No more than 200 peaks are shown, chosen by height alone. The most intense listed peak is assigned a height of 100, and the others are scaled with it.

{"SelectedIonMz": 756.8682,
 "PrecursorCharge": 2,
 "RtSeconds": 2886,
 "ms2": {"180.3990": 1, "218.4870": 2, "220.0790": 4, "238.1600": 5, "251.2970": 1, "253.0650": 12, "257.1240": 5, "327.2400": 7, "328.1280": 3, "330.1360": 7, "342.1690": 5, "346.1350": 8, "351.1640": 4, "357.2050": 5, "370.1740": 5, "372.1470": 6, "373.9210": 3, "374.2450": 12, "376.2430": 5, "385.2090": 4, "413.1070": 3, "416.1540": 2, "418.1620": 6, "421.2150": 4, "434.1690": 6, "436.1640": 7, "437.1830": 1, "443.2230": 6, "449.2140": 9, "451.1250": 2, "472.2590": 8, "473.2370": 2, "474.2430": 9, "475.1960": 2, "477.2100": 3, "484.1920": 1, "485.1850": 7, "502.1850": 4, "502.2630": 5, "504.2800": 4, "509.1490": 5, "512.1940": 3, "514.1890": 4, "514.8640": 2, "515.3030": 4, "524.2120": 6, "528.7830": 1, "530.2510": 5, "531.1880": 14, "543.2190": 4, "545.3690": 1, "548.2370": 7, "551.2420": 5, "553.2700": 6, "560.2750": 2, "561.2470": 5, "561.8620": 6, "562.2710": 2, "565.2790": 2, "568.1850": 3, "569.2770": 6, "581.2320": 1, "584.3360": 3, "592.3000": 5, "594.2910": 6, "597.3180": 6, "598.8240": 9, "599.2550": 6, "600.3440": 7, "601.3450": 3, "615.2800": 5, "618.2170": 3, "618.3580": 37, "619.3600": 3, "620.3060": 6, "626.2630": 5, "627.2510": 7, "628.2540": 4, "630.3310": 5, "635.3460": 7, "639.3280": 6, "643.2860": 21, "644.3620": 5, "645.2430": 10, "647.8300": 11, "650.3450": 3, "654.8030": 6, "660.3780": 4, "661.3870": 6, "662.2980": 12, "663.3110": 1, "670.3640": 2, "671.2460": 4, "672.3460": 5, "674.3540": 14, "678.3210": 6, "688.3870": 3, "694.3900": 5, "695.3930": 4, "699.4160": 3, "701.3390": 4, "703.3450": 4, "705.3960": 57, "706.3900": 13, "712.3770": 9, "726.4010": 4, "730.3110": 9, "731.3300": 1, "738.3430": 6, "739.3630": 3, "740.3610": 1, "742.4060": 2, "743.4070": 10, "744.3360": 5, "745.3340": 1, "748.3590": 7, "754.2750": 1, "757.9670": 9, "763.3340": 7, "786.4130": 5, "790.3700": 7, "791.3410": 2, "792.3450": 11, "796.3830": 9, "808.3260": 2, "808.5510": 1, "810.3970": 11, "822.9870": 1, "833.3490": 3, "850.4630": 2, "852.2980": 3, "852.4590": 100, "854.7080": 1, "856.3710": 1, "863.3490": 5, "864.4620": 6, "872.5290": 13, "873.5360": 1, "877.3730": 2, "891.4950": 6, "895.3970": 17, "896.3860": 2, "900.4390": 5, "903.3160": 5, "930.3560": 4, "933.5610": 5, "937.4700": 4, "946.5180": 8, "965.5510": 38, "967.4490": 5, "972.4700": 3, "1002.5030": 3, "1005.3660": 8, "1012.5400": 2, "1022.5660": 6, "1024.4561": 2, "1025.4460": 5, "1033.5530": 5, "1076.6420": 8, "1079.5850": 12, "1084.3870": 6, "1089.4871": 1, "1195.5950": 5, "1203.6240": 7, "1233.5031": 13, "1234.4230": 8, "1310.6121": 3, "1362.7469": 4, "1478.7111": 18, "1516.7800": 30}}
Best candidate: MSTNNLFSPFNLK
Chance of being right: 90%
Other contenders: none in contention
Molecular formula: C68H105N17O20S | Theoretical neutral mass: 1511.7442 Da | Error: -14.8 ppm | Cleavages seen: 6 of 12 | Measured neutral mass: 1511.722 Da | Order taken from the database: M1-T3, P9-K13
Marked peaks:
- b4, 434.1690
- int(TNNL), 443.2230
- y4-17, 504.2800
- b5-17, 531.1880
- y10(2+), 597.3180
- y5, 618.3580
- y5 13C, 619.3600
- y11-17(2+), 639.3280
- b6-18, 643.2860
- y6, 705.3960
- precursor-17(2+), 748.3590
- b7-17, 791.3410
- y7, 852.4590
- b8, 895.3970
- y8, 965.5510
- y9, 1079.5850

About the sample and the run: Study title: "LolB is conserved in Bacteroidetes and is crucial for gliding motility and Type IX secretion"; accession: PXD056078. The sample material stems from Flavobacterium johnsoniae. Digested with trypsin. Instrument for these spectra: timsTOF Pro.